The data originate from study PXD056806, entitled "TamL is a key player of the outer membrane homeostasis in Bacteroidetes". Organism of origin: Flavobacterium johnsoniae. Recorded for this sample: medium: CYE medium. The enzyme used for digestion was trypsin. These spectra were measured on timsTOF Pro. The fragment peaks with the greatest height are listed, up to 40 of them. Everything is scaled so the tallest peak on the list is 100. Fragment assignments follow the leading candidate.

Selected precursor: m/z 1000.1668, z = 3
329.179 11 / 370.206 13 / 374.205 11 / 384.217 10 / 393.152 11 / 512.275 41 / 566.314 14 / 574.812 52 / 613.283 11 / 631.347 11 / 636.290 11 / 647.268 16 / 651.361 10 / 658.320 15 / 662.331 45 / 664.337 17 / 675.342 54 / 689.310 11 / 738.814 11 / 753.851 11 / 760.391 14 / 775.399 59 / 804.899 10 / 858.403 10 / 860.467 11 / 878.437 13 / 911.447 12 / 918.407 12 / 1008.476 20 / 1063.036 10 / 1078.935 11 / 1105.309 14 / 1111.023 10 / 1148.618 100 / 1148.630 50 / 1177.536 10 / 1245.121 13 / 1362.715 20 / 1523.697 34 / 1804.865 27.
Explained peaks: int SQI (329.179), b4 (370.206), int PLY (374.205), b6 (512.275), y10²⁺ (574.812), b7-NH3 (658.320), y6 (662.331), b7 (675.342), b10 (1008.476), y10 (1148.618), b11-NH3 (1177.536), y12 (1362.715), b14 (1523.697)
Putative peptide: AAVQAAYTTMWNSQIDVPLYIGSEEIK (confidence 0.90)
Modifications: none
Calculated mass: 2997.4794 Da
Precursor mass error: -0.3 ppm
Explained intensity: 50%
Protein match: L-glutamate gamma-semialdehyde dehydrogenase (SAMN05444388_101152, A0A1M5FX64)
Protein's organism: Flavobacterium johnsoniae
Precursor neutral mass: 2997.479 Da